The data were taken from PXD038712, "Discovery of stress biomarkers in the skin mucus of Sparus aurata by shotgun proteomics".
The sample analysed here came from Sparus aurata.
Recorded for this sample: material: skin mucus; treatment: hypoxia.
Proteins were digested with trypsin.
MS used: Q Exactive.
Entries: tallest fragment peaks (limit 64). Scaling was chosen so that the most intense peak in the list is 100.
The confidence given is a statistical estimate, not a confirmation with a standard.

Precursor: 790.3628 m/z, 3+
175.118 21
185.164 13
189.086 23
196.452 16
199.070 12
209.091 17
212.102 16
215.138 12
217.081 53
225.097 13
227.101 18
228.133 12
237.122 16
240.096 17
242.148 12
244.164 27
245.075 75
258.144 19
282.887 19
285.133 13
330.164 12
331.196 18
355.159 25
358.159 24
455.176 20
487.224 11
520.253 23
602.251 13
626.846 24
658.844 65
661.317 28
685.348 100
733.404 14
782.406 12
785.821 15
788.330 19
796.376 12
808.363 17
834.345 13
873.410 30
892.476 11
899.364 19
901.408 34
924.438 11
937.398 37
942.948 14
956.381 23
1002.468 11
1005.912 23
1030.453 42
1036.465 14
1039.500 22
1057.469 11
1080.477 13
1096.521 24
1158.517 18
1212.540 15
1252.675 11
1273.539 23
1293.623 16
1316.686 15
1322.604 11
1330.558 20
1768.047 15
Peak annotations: 189.086: a2, 199.070: b2-H2O, 209.091: internal PE-H2O, 217.081: b2, 227.101: internal PE, 244.164: y2, 331.196: y3, 355.159: internal PEQ, 487.224: b5, 520.253: y9²⁺, 602.251: b6, 685.348: y6, 788.330: b7, 796.376: y7-NH3, 834.345: b15-NH3²⁺, 901.408: b8, 924.438: y8-H2O, 1030.453: b9, 1039.500: y9, 1096.521: y10, 1158.517: b10, 1273.539: b11, 1330.558: b12
Best hit: SEGGRDWLEQDGPEQPEQSPK (confidence 99%)
Modifications: none
Theoretical neutral mass: 2368.0567 Da
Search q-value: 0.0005
Organism: Sparus aurata
Neutral mass: 2368.067 Da
Residues whose order the peaks leave open: S1-E2, G3-R5, P13-Q15, P16-Q18, P20-K21